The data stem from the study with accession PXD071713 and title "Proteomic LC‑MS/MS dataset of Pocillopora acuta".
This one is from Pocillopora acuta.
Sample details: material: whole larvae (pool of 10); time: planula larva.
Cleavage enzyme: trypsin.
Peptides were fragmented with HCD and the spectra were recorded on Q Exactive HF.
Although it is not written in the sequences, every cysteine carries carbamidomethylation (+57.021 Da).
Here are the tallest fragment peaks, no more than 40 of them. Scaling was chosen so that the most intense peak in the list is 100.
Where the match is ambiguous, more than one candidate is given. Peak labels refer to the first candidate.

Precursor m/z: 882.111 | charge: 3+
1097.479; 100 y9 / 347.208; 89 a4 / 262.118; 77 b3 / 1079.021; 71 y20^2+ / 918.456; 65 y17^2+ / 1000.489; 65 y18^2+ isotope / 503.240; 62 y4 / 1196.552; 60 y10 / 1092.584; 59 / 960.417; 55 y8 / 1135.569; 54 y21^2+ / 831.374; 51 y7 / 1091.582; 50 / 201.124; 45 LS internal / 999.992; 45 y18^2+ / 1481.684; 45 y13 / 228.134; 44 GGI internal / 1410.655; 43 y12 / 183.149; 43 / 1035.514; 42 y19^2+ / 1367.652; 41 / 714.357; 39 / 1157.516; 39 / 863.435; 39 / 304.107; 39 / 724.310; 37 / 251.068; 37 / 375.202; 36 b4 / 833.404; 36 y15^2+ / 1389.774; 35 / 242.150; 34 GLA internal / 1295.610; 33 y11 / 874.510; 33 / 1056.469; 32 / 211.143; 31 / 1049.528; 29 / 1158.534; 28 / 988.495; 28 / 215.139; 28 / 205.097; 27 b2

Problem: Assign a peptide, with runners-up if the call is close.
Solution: FGGILSAYGLALADVVHEAQEPCAR, 99%

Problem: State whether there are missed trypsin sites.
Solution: None present.